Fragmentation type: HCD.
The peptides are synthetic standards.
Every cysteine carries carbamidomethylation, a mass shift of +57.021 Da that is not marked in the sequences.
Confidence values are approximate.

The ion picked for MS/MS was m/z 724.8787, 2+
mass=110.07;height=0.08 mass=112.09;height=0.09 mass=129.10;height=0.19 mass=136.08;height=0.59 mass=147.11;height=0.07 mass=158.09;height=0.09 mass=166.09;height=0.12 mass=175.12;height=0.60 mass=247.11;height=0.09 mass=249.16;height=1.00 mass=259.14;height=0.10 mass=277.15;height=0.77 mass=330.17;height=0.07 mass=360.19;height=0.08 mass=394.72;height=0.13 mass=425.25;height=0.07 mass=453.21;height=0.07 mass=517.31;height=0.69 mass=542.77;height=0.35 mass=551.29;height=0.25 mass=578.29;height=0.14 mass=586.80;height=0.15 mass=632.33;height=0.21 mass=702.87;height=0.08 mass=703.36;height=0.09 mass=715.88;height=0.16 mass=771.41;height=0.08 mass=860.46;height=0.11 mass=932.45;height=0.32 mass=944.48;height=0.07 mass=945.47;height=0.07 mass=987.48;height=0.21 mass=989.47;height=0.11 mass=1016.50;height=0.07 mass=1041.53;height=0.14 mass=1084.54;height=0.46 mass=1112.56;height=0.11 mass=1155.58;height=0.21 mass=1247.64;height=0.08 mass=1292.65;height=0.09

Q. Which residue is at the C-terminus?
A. Arginine, symbol R.

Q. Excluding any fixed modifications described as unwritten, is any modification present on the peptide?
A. No modifications to list.

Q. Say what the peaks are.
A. y1 175.12, y5 517.31, y6 632.33, y7++ 394.72, y10++ 551.29, y11++ 586.80, b2 277.15, b8 932.45, b9 989.47, y1-NH3 158.09, y2-NH3 259.14, y3-NH3 330.17, y7-NH3 771.41, y9-NH3 987.48, b10-H2O 1084.54, b10-H2O++ 542.77, b11-H2O 1155.58, b11-H2O++ 578.29, a2 249.16, prec-H2O++ 715.88, immonium R-NH3 112.09, immonium Y 136.08

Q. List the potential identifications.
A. {"YLAPSERDGLATR": "98%"}